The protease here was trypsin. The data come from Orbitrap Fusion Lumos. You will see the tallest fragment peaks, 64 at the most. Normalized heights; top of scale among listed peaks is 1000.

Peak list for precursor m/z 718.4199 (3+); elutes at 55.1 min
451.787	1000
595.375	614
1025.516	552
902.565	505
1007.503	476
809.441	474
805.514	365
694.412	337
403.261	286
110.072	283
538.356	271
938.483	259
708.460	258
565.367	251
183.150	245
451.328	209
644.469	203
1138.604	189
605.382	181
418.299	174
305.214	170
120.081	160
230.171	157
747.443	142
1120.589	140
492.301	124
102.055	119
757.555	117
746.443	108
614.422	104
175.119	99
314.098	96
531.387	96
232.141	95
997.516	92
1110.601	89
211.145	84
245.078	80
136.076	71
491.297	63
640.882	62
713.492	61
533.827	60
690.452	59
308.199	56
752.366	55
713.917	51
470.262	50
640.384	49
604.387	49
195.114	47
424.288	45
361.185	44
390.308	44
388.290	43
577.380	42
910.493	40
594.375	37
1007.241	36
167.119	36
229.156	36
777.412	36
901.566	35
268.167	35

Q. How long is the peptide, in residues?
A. Length: 14 residues.

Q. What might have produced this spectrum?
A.
#1 (+304.21)-FLEDESLLPPLGSK(+304.21): 98%

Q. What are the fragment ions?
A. {"y2": 538.356, "y3": 595.375, "y4": 708.460, "y5": 805.514, "y5²⁺": 403.261, "y6": 902.565, "y6²⁺": 451.787, "b2": 565.367, "b3": 694.412, "b4": 809.441, "b5": 938.483, "b6": 1025.516, "b7": 1138.604, "y4-H2O": 690.452, "b6-H2O": 1007.503, "b7-H2O": 1120.589, "a1": 424.288, "a5": 910.493, "a6": 997.516, "a7": 1110.601, "PP-CO internal": 167.119, "LP-CO internal": 183.150, "PP internal": 195.114, "LP internal": 211.145, "ED internal": 245.078, "PLG internal": 268.167, "LPP internal": 308.199, "imm(E)": 102.055, "imm(F)": 120.081, "intact tag": 305.214}